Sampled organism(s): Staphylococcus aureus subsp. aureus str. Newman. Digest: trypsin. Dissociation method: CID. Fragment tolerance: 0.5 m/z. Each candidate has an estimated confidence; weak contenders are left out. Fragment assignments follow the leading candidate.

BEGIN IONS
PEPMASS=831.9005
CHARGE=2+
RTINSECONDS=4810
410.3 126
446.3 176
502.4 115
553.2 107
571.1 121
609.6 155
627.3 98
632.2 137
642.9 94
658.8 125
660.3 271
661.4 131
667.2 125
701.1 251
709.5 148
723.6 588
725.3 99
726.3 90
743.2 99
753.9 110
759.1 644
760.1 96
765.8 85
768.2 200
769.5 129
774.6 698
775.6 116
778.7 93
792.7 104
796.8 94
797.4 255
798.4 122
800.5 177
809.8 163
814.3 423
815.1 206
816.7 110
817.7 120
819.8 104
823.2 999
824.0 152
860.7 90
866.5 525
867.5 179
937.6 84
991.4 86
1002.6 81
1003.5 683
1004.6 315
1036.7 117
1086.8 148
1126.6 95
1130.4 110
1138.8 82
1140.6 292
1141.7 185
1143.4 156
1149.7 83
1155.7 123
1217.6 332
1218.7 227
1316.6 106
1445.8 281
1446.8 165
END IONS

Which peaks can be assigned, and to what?
  446.3 y4
  866.5 y8
  1003.5 y9
  502.4 y9++
  1140.6 y10
  571.1 y10++
  701.1 y12++
  774.6 y13++
  410.3 b3
  660.3 b5
  797.4 b6
  1217.6 b10
  1316.6 b11
  1445.8 b12
  723.6 b12++
  759.1 b13++
  769.5 a6
  823.2 prec-H2O++
  661.4 b5 iso1
  798.4 b6 iso1
  867.5 y8 iso1
  1004.6 y9 iso1
  1141.7 y10 iso1
  1218.7 b10 iso1
  1446.8 b12 iso1

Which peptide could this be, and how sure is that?
1. DFFLHHGFTDVEAK (99%)

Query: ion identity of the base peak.
m/z 823.2, ion prec-H2O++, the whole peptide after loss of water.

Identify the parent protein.
Uncharacterized N-acetyltransferase SAV1176 (SAV1176, Q931T2), residues 121 to 134.